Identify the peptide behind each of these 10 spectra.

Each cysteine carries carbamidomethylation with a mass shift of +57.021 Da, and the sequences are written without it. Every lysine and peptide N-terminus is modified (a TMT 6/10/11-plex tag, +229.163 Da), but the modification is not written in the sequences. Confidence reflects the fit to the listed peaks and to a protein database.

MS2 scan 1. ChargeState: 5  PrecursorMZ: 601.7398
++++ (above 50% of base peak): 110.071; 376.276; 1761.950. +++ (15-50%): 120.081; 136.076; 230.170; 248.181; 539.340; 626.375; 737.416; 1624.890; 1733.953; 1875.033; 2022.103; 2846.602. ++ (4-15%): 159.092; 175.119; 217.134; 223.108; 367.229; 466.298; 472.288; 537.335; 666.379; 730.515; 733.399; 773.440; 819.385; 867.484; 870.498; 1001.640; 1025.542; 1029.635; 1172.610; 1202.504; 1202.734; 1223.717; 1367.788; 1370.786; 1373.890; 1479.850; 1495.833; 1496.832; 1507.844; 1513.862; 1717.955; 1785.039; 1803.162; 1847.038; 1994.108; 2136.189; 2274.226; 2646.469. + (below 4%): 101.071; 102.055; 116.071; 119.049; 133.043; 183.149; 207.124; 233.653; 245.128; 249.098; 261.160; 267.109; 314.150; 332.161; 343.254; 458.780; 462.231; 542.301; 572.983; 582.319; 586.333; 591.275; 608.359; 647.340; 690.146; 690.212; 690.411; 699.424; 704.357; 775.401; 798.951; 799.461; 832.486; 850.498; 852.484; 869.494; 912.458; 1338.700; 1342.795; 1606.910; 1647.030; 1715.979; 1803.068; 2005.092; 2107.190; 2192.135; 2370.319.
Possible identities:
#1 HVAEAICKEQHLFLPFSYK (confidence 0.99)
Modifications: only the fixed ones
Monoisotopic mass: 3003.6613 Da
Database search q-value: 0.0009
Explained peaks: 376.276 = y1 | 539.340 = y2 | 626.375 = y3 | 773.440 = y4 | 870.498 = y5 | 367.229 = b1 | 466.298 = b2 | 233.653 = b2++ | 537.335 = b3 | 666.379 = b4 | 737.416 = b5 | 850.498 = b6 | 1367.788 = b8 | 1496.832 = b9 | 1624.890 = b10 | 542.301 = b10+++ | 1761.950 = b11 | 1875.033 = b12 | 2022.103 = b13 | 608.359 = y3-H2O | 852.484 = y5-H2O | 832.486 = b6-H2O | 2005.092 = b13-NH3 | 1733.953 = a11 | 1847.038 = a12 | 1994.108 = a13 | 217.134 = internal-PF-CO | 245.128 = internal-PF | 261.160 = internal-LF | 314.150 = internal-PFS-H2O | 332.161 = internal-PFS | 647.340 = internal-CKE | 775.401 = internal-CKEQ | 101.071 = Imm-Q | 102.055 = Imm-E | 110.071 = Imm-H | 120.081 = Imm-F | 133.043 = Imm-C(cam) | 136.076 = Imm-Y | 230.170 = intact tag

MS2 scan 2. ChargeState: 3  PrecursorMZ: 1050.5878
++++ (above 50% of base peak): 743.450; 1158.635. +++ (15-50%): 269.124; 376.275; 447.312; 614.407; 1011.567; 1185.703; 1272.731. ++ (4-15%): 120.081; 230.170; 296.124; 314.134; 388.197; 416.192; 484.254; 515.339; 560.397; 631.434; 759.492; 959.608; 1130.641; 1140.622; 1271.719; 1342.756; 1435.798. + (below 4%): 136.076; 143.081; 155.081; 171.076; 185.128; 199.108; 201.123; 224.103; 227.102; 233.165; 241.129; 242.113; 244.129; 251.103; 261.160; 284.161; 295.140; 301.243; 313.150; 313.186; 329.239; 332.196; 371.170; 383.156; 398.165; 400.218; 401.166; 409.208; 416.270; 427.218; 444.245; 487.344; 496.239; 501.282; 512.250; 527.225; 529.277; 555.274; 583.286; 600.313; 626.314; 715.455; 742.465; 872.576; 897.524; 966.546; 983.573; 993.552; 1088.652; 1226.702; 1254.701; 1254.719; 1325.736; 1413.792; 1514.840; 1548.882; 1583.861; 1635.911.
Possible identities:
#1 VSVVEPGNFIAATSLYSPESIQAIAK (confidence 0.99)
Modifications: only the fixed ones
Monoisotopic mass: 3148.7426 Da
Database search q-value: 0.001
Explained peaks: 376.275 = y1 | 447.312 = y2 | 560.397 = y3 | 631.434 = y4 | 759.492 = y5 | 872.576 = y6 | 959.608 = y7 | 1088.652 = y8 | 1185.703 = y9 | 1272.731 = y10 | 1435.798 = y11 | 1548.882 = y12 | 1635.911 = y13 | 329.239 = b1 | 416.270 = b2 | 515.339 = b3 | 614.407 = b4 | 743.450 = b5 | 897.524 = b7 | 1011.567 = b8 | 1158.635 = b9 | 1271.719 = b10 | 1342.756 = b11 | 1413.792 = b12 | 1514.840 = b13 | 742.465 = y5-NH3 | 1254.719 = y10-H2O | 993.552 = b8-H2O | 1140.622 = b9-H2O | 1254.701 = b10-NH3 | 1325.736 = b11-NH3 | 1583.861 = b14-H2O | 301.243 = a1 | 487.344 = a3 | 715.455 = a5 | 983.573 = a8 | 1130.641 = a9 | 143.081 = internal-AA | 155.081 = internal-PG | 185.128 = internal-IA | 199.108 = internal-EP-CO | 201.123 = internal-SL | 227.102 = internal-EP | 233.165 = internal-FI-CO | 244.129 = internal-AAT | 251.103 = internal-YS | 261.160 = internal-FI | 269.124 = internal-PGN | 296.124 = internal-SPE-H2O | 313.186 = internal-IQA | 314.134 = internal-SPE | 332.196 = internal-FIA | 398.165 = internal-EPGN | 400.218 = internal-SIQA | 401.166 = internal-SPES | 416.192 = internal-PGNF | 427.218 = internal-PESI | 529.277 = internal-PGNFI | 555.274 = internal-PESIQ | 600.313 = internal-PGNFIA | 626.314 = internal-PESIQA | 120.081 = Imm-F | 136.076 = Imm-Y | 230.170 = intact tag

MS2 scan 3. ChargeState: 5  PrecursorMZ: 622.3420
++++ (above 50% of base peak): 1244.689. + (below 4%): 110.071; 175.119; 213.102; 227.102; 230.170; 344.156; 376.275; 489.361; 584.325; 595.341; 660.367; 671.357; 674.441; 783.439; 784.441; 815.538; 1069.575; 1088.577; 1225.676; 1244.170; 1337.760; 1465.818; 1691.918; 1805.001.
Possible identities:
#1 HLDQQEKQPELPEQQM(+15.99)GQLK (confidence 0.90)
Modifications: oxidation on M16
Monoisotopic mass: 3106.6690 Da
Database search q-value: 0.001
Explained peaks: 376.275 = y1 | 489.361 = y2 | 674.441 = y4 | 595.341 = b3 | 1337.760 = b7 | 1465.818 = b8 | 1691.918 = b10 | 1805.001 = b11 | 110.071 = Imm-H | 230.170 = intact tag

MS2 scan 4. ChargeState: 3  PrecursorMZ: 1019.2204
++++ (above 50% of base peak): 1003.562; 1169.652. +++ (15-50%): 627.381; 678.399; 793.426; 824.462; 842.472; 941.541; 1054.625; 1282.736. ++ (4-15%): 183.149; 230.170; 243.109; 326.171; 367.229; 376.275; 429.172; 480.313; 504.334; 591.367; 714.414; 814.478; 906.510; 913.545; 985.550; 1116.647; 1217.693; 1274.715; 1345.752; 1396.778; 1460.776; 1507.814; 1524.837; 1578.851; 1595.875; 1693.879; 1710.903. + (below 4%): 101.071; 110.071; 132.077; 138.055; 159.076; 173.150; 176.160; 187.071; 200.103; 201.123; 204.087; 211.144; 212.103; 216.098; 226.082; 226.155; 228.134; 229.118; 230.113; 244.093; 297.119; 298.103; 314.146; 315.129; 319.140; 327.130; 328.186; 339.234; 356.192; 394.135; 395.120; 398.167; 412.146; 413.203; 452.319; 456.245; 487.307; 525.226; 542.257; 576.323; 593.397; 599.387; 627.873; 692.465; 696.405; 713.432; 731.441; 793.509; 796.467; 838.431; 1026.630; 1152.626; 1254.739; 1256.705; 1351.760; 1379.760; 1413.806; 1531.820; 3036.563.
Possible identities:
#1 HLFSQVLDINQADAGTLPLDSSQK (confidence 0.99)
Modifications: only the fixed ones
Monoisotopic mass: 3054.6392 Da
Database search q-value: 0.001
Explained peaks: 376.275 = y1 | 504.334 = y2 | 591.367 = y3 | 678.399 = y4 | 793.426 = y5 | 906.510 = y6 | 1003.562 = y7 | 1116.647 = y8 | 1217.693 = y9 | 1274.715 = y10 | 1345.752 = y11 | 1460.776 = y12 | 1531.820 = y13 | 367.229 = b1 | 480.313 = b2 | 627.381 = b3 | 714.414 = b4 | 842.472 = b5 | 941.541 = b6 | 1054.625 = b7 | 1169.652 = b8 | 1282.736 = b9 | 1396.778 = b10 | 1524.837 = b11 | 1595.875 = b12 | 1710.903 = b13 | 487.307 = y2-NH3 | 985.550 = y7-H2O | 1256.705 = y10-H2O | 696.405 = b4-H2O | 824.462 = b5-H2O | 1152.626 = b8-NH3 | 576.323 = b8-H2O++ | 1379.760 = b10-NH3 | 1507.814 = b11-NH3 | 1578.851 = b12-NH3 | 1693.879 = b13-NH3 | 339.234 = a1 | 452.319 = a2 | 599.387 = a3 | 814.478 = a5 | 913.545 = a6 | 1026.630 = a7 | 1254.739 = a9 | 159.076 = internal-GT | 183.149 = internal-LP-CO | 187.071 = internal-AD | 200.103 = internal-QA | 201.123 = internal-LD-CO | 211.144 = internal-LP | 212.103 = internal-AGT-H2O | 216.098 = internal-SQ | 228.134 = internal-QV | 229.118 = internal-LD | 230.113 = internal-AGT | 243.109 = internal-NQ | 244.093 = internal-DAG | 314.146 = internal-NQA | 315.129 = internal-QAD | 326.171 = internal-PLD | 328.186 = internal-VLD | 356.192 = internal-INQ | 413.203 = internal-PLDS | 429.172 = internal-NQAD | 456.245 = internal-QVLD | 101.071 = Imm-Q | 110.071 = Imm-H | 230.170 = intact tag

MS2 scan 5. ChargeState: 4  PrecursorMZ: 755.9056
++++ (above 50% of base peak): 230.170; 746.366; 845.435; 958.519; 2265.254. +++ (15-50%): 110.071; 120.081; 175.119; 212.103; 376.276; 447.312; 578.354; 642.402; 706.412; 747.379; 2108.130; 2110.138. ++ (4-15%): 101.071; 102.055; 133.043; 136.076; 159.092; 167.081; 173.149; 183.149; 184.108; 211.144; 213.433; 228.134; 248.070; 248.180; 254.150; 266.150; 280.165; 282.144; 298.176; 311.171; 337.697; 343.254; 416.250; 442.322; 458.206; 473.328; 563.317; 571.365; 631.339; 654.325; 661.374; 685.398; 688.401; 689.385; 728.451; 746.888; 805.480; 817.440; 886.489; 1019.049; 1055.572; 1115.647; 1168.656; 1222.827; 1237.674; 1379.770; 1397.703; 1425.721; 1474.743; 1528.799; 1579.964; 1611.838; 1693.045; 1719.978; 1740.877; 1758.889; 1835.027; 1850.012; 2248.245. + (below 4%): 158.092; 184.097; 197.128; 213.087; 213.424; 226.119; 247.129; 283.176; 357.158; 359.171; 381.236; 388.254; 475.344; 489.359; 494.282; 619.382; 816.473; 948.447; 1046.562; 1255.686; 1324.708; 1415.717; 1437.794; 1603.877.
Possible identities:
#1 TYHDVIPISCLTEFPNVVQMAK (confidence 0.99)
Modifications: only the fixed ones
Monoisotopic mass: 3019.5917 Da
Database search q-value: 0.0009
Explained peaks: 376.276 = y1 | 447.312 = y2 | 578.354 = y3 | 706.412 = y4 | 805.480 = y5 | 1115.647 = y8 | 494.282 = b2 | 631.339 = b3 | 746.366 = b4 | 845.435 = b5 | 958.519 = b6 | 1055.572 = b7 | 1168.656 = b8 | 1255.686 = b9 | 1415.717 = b10 | 1528.799 = b11 | 1758.889 = b13 | 688.401 = y4-H2O | 689.385 = y4-NH3 | 1237.674 = b9-H2O | 1397.703 = b10-H2O | 1611.838 = b12-H2O | 1740.877 = b13-H2O | 817.440 = a5 | 183.149 = internal-IP-CO | 184.108 = internal-PN-CO | 211.144 = internal-IP | 212.103 = internal-PN | 228.134 = internal-VQ | 248.070 = internal-SC | 280.165 = internal-PIS-H2O | 298.176 = internal-PIS | 311.171 = internal-PNV | 359.171 = internal-FPN | 458.206 = internal-PISC | 101.071 = Imm-Q | 102.055 = Imm-E | 110.071 = Imm-H | 120.081 = Imm-F | 133.043 = Imm-C(cam) | 136.076 = Imm-Y | 230.170 = intact tag

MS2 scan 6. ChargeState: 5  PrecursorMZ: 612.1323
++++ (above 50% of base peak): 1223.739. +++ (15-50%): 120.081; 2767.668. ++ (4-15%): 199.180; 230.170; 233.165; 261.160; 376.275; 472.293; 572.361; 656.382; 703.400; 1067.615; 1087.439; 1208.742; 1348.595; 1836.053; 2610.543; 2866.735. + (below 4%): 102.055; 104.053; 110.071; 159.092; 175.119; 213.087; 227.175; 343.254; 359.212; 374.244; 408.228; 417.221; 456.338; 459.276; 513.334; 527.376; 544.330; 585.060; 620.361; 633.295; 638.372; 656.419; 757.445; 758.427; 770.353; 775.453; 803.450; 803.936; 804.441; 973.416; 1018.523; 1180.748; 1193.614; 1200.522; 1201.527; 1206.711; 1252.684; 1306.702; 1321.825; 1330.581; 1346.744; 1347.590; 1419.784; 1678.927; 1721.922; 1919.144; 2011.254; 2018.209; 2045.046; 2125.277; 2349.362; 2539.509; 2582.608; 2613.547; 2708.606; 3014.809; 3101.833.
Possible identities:
#1 ILAEADGLSTNHWLIGTDKCVER (confidence 0.90)
Modifications: only the fixed ones
Monoisotopic mass: 3055.6167 Da
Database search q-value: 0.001
Explained peaks: 175.119 = y1 | 1193.614 = y8 | 1306.702 = y9 | 1419.784 = y10 | 2045.046 = y15 | 343.254 = b1 | 456.338 = b2 | 527.376 = b3 | 656.419 = b4 | 1018.523 = y6-NH3 | 102.055 = Imm-E | 110.071 = Imm-H | 159.092 = Imm-W | 230.170 = intact tag

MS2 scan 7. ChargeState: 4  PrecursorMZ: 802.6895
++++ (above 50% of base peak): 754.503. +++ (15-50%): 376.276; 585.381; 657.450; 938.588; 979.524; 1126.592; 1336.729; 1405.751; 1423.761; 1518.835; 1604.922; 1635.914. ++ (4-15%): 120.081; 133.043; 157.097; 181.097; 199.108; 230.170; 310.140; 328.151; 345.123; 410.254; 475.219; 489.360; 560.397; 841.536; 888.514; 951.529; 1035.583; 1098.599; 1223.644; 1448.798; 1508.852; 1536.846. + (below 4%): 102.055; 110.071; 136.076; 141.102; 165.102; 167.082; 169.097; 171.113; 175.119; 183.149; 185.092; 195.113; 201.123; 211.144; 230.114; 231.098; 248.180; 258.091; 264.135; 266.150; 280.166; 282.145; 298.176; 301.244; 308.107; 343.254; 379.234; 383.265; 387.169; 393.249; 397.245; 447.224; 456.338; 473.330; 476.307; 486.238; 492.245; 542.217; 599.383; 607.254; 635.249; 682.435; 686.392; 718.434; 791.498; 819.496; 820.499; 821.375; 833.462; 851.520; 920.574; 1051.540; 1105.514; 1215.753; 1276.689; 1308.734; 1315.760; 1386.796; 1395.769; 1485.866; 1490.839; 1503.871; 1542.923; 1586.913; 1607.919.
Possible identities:
#1 LLEPHCFPLSLVPTEFCPSPPALK (confidence 0.99)
Modifications: only the fixed ones
Monoisotopic mass: 3206.7278 Da
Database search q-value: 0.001
Explained peaks: 376.276 = y1 | 489.360 = y2 | 560.397 = y3 | 657.450 = y4 | 754.503 = y5 | 841.536 = y6 | 938.588 = y7 | 343.254 = b1 | 456.338 = b2 | 585.381 = b3 | 682.435 = b4 | 819.496 = b5 | 410.254 = b5++ | 979.524 = b6 | 1126.592 = b7 | 1223.644 = b8 | 1336.729 = b9 | 1423.761 = b10 | 1536.846 = b11 | 1635.914 = b12 | 920.574 = y7-H2O | 1405.751 = b10-H2O | 1518.835 = b11-H2O | 791.498 = a5 | 951.529 = a6 | 1098.599 = a7 | 1308.734 = a9 | 1395.769 = a10 | 1508.852 = a11 | 1607.919 = a12 | 141.102 = internal-PA-CO | 157.097 = internal-PS-CO | 167.082 = internal-PS-H2O | 169.097 = internal-PA | 171.113 = internal-PT-CO | 181.097 = internal-PT-H2O | 183.149 = internal-PL-CO | 185.092 = internal-PS | 195.113 = internal-PP | 199.108 = internal-PT | 201.123 = internal-LS | 211.144 = internal-PL | 231.098 = internal-TE | 258.091 = internal-CP | 264.135 = internal-PSP-H2O | 266.150 = internal-PPA | 280.166 = internal-PLS-H2O | 282.145 = internal-PSP | 298.176 = internal-PLS | 308.107 = internal-CF | 310.140 = internal-PTE-H2O | 328.151 = internal-PTE | 345.123 = internal-CPS | 379.234 = internal-PPAL | 397.245 = internal-SLVP | 475.219 = internal-PTEF | 542.217 = internal-PHCF | 635.249 = internal-PTEFC | 102.055 = Imm-E | 110.071 = Imm-H | 120.081 = Imm-F | 133.043 = Imm-C(cam) | 230.170 = intact tag

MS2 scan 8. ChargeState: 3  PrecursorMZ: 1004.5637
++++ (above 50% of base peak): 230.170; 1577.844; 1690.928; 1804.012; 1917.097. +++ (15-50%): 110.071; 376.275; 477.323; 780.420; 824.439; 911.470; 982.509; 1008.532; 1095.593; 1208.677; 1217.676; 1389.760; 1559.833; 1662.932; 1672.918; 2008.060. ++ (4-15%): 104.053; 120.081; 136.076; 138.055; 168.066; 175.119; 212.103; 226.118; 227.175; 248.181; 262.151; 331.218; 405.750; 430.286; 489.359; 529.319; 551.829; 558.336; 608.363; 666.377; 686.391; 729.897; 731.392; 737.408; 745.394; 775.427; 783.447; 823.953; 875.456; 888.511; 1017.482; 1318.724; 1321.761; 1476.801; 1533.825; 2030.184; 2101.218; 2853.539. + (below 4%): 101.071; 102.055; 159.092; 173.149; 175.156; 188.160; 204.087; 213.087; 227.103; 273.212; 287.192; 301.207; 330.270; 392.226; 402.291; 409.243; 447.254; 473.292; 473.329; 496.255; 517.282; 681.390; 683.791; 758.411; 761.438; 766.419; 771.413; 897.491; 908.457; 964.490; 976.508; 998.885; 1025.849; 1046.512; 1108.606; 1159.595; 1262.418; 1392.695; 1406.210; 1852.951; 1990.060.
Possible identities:
#1 ASELDKDTASTIILLASSEMTK (confidence 0.99)
Modifications: only the fixed ones
Monoisotopic mass: 3010.6717 Da
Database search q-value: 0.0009
Explained peaks: 376.275 = y1 | 477.323 = y2 | 608.363 = y3 | 737.408 = y4 | 824.439 = y5 | 911.470 = y6 | 982.509 = y7 | 1095.593 = y8 | 1208.677 = y9 | 1321.761 = y10 | 301.207 = b1 | 517.282 = b3 | 745.394 = b5 | 551.829 = b6++ | 1217.676 = b7 | 1318.724 = b8 | 1389.760 = b9 | 1476.801 = b10 | 1577.844 = b11 | 1690.928 = b12 | 1804.012 = b13 | 1917.097 = b14 | 2030.184 = b15 | 2101.218 = b16 | 964.490 = y7-H2O | 729.897 = b10-H2O++ | 1559.833 = b11-H2O | 780.420 = b11-H2O++ | 1672.918 = b12-H2O | 273.212 = a1 | 1662.932 = a12 | 998.885 = precursor-NH3+++ | 227.175 = internal-II | 473.292 = internal-DK | 102.055 = Imm-E | 104.053 = Imm-M | 230.170 = intact tag

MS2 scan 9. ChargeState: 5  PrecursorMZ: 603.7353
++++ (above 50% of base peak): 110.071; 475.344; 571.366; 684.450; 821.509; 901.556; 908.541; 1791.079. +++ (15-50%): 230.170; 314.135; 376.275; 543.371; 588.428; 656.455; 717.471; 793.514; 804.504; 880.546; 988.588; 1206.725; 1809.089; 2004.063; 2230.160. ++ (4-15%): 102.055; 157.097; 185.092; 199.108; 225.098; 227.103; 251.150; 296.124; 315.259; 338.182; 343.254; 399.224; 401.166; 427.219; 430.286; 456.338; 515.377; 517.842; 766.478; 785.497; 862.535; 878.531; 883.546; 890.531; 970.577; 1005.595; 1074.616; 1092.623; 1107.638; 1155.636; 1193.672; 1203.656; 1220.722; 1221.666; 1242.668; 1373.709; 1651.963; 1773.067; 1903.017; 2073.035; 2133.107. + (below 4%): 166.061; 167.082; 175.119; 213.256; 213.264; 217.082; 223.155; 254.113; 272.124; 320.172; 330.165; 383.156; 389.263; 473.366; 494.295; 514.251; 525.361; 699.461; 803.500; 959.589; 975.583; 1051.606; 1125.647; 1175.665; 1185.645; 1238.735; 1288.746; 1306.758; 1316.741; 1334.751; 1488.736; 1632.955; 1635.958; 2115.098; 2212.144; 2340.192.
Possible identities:
#1 ISILEPETGKDMSPYEAYKR (confidence 0.90)
Modifications: only the fixed ones
Monoisotopic mass: 3013.6403 Da
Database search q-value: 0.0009
Explained peaks: 175.119 = y1 | 766.478 = y4 | 1155.636 = y7 | 1242.668 = y8 | 1373.709 = y9 | 1488.736 = y10 | 1903.017 = y12 | 2004.063 = y13 | 2133.107 = y14 | 2230.160 = y15 | 343.254 = b1 | 430.286 = b2 | 543.371 = b3 | 656.455 = b4 | 785.497 = b5 | 2115.098 = y14-H2O | 2212.144 = y15-H2O | 525.361 = b3-H2O | 315.259 = a1 | 515.377 = a3 | 102.055 = Imm-E | 230.170 = intact tag

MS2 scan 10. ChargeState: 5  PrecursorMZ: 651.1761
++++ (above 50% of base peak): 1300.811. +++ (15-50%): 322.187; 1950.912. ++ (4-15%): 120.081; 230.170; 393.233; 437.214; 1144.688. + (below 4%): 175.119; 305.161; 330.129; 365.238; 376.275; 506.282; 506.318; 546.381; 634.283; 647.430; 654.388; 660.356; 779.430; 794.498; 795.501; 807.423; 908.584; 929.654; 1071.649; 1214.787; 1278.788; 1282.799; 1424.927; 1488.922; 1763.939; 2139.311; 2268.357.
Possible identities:
#1 EFPGFLENQKDPLAVDKIM(+15.99)K (confidence 0.90)
Modifications: oxidation on M19
Monoisotopic mass: 3250.8447 Da
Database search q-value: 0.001
Explained peaks: 376.275 = y1 | 1278.788 = y7 | 1488.922 = y9 | 506.282 = b2 | 660.356 = b4 | 807.423 = b5 | 1763.939 = b11 | 929.654 = y4-CH4SO | 1214.787 = y7-CH4SO | 1424.927 = y9-CH4SO | 2139.311 = y13-CH4SO | 2268.357 = y14-CH4SO | 779.430 = a5 | 120.081 = Imm-F | 230.170 = intact tag

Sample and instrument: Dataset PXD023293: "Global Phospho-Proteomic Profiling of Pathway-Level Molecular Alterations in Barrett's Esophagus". The sample derives from Homo sapiens. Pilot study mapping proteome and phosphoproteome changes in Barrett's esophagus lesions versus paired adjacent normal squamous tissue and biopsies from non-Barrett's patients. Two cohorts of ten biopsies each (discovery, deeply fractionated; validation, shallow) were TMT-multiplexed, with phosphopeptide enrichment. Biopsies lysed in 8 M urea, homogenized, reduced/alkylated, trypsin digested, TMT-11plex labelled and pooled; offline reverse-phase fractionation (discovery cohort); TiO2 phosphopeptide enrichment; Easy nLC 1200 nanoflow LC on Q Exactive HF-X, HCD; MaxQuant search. The digest was prepared with trypsin. Acquisition instrument: Q Exactive HF-X. Multiply charged fragments may be listed at their singly charged m/z, since the data were charge-deconvoluted.